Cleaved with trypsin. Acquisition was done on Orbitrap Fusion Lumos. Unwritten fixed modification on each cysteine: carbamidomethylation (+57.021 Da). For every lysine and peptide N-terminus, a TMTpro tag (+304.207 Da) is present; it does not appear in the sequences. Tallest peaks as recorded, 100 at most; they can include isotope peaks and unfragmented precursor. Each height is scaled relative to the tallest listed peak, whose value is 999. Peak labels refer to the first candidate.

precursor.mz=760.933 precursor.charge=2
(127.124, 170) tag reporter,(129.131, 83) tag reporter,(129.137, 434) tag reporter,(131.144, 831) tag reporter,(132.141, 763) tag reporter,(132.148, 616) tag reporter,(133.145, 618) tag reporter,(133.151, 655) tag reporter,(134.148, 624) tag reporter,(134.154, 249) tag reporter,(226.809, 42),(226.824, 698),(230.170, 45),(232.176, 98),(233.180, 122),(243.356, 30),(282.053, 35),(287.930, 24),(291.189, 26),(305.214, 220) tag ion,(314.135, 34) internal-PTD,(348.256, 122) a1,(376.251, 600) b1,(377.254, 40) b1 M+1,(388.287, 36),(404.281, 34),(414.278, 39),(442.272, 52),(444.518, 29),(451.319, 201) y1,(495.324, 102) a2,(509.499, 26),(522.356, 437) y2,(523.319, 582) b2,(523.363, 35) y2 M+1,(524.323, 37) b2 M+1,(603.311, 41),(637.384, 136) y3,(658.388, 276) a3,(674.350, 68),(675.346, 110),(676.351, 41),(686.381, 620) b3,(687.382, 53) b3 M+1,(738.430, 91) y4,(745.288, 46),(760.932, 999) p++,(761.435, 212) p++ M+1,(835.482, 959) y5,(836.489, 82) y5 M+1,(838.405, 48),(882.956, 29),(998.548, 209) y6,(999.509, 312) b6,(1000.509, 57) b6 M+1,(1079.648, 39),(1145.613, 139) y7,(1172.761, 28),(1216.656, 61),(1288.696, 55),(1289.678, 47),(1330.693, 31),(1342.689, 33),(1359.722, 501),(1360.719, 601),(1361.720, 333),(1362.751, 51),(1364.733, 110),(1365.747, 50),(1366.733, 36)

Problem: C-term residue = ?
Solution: Lysine, written K.

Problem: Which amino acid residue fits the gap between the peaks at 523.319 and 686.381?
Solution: Gap 163.062: tyrosine (Y), residue mass 163.063.

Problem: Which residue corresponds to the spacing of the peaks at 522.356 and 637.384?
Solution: The distance between the peaks is 115.028, which fits the residue mass of aspartate (D), 115.027.

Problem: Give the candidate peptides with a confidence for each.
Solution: AFYPTDAK, confident, 99%

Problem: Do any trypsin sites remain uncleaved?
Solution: No site was missed.

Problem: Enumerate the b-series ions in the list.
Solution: b1, b2, b3 and b6.

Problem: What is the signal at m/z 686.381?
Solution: mz=686.381; ion=b3; description=the first 3 residues (AFY), charge 1+